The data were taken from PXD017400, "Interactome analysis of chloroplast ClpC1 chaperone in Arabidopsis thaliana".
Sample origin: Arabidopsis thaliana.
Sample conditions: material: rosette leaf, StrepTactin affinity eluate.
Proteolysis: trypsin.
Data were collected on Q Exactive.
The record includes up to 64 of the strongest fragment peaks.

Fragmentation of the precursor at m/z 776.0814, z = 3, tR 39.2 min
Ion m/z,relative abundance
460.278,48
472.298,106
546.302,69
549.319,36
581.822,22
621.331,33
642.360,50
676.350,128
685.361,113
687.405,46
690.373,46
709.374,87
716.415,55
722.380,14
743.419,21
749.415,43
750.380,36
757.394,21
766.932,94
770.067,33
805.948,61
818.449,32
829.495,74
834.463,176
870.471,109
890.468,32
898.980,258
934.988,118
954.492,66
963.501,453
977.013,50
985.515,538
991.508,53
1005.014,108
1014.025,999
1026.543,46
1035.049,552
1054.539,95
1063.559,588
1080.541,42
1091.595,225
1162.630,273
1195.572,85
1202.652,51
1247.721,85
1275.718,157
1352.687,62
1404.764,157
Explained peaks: 549.319 = y4 | 621.331 = y9++ | 685.361 = y10++ | 805.948 = y12++ | 898.980 = y13++ | 963.501 = y14++ | 1014.025 = y15++ | 1063.559 = y16++ | 709.374 = y16+++ | 1352.687 = y10-NH3 | 676.350 = y10-H2O++ | 890.468 = y13-NH3++ | 1005.014 = y15-H2O++ | 954.492 = b15-NH3++
Best hit: SLVTEE(cam)LKQYFRPEFLNR
Posterior probability: 35%
Next best: SLVTEELK(cam)QYFRPEFLNR 15%; SLVTE(cam)ELKQYFRPEFLNR 10%; (cam)-SLVTEELKQYFRPEFLNR 10%; other 30%